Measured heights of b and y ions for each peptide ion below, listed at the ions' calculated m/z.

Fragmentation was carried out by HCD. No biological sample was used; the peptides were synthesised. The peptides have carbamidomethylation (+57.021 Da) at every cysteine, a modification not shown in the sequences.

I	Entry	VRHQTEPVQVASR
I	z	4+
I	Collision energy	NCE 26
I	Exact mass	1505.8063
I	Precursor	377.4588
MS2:
175.119;11 = y1
262.151;15 = y2
311.675;7 = b5++
333.188;57 = y3
376.196;55 = b6++
393.236;5 = b3
424.722;100 = b7++
432.257;63 = y4
474.257;37 = b8++
521.294;3 = b4
538.286;22 = b9++
560.315;17 = y5
751.385;20 = b6
947.506;5 = b8
$$$$

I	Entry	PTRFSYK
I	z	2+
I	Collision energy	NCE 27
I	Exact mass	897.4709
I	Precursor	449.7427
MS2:
147.113;56 = y1
199.108;3 = b2
295.158;8 = b5++
310.176;12 = y2
350.692;2 = y5++
355.209;7 = b3
376.690;3 = b6++
397.208;4 = y3
401.216;4 = y6++
502.277;4 = b4
544.277;5 = y4
589.309;28 = b5
700.378;9 = y5
752.373;100 = b6
801.425;30 = y6
$$$$

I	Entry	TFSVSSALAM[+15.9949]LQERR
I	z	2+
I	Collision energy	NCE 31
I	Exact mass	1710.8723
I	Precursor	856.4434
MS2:
175.119;88 = y1
249.123;64 = b2
331.220;100 = y2
336.155;58 = b3
522.256;9 = b5
552.303;15 = y9++
595.819;10 = y10++
639.335;10 = y11++
701.405;13 = y5
732.385;19 = y13++
793.409;13 = b8
805.920;12 = y14++
848.441;27 = y6
864.446;10 = b9
919.478;12 = y7
1277.663;11 = y11
1537.768;18 = b14
$$$$

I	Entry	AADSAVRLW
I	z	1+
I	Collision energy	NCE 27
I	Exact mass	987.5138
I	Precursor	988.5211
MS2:
416.178;8 = b5
474.282;2 = y3
515.246;5 = b6
644.388;3 = y5
671.347;18 = b7
731.420;100 = y6
784.431;15 = b8
846.447;5 = y7
$$$$

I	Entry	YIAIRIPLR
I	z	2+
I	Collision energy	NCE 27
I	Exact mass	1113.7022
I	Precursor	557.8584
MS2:
175.119;100 = y1
277.155;34 = b2
327.724;4 = y5++
348.192;18 = b3
384.266;3 = y6++
385.256;16 = y3
419.785;10 = y7++
476.327;4 = y8++
498.340;16 = y4
617.377;11 = b5
654.441;2 = y5
730.461;10 = b6
838.562;7 = y7
940.598;68 = b8
$$$$

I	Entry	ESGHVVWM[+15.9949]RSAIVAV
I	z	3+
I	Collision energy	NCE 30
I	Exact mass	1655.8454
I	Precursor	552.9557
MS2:
118.086;50 = y1
189.123;45 = y2
411.162;10 = b4
510.231;14 = b5
593.277;6 = b10++
609.299;7 = b6
628.796;74 = b11++
685.338;100 = b12++
734.872;59 = b13++
770.390;21 = b14++
1256.584;3 = b11
$$$$